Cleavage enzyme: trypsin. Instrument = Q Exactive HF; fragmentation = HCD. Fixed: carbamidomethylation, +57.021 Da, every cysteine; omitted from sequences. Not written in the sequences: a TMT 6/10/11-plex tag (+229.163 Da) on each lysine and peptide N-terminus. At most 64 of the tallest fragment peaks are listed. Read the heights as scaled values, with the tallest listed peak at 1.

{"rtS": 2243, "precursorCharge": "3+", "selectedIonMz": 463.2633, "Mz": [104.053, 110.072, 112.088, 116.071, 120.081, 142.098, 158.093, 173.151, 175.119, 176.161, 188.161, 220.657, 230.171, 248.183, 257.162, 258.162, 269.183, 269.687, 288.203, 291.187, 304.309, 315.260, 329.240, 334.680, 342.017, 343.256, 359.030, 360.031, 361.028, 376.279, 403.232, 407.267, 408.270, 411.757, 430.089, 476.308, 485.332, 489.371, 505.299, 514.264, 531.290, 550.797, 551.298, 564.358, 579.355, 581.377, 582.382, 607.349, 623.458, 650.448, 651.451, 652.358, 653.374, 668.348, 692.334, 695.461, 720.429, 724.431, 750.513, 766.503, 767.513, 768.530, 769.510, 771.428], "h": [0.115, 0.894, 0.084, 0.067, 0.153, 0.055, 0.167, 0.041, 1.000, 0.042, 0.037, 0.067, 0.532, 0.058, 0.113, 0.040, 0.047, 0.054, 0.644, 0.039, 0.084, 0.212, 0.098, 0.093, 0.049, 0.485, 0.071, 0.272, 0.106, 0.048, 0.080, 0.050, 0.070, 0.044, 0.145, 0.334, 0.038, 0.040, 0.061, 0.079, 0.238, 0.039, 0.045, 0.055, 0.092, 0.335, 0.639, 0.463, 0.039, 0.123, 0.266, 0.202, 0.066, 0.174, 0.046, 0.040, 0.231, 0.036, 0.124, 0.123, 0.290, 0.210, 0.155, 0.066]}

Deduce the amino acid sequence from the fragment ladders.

Given a precursor m/z of 463.2633 and a charge of 3+, the neutral mass equals 1386.768 Da.

y ions in order from the C-terminus, measured from water plus a proton (19.018):
y1 175.119: +156.101 = R
y2 288.203: +113.084 = L/I
y3 403.232: +115.029 = D
y4 531.290: +128.058 = Q
y5 668.348: +137.058 = H
What is left from the last y ion to MH+: 719.43 = a gap, not read here

b ladder (N-terminus first), start = proton (1.007):
b1 329.240: +328.233 = V with the terminal +229.16
b2 476.308: +147.068 = F
b3 607.349: +131.041 = M
b4 720.429: +113.080 = L/I

The spectrum matches VFMLHQDLR, whose calculated mass is 1386.764 Da. The mass differences alone cannot distinguish L from I.

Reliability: confident, 99%
Interpreted peaks: 175.119 = y1, 110.072 = imm. H, 288.203 = y2, 230.171 = whole tag, 607.349 = b3, 476.308 = b2, 531.290 = y4, 720.429 = b4, 668.348 = y5, 158.093 = y1-NH3, 120.081 = imm. F, 104.053 = imm. M, 329.240 = b1, 334.680 = y5²⁺, 579.355 = a3, 112.088 = imm. R-NH3, 403.232 = y3, 514.264 = y4-NH3, 551.298 = b7²⁺ isotope, 550.797 = b7²⁺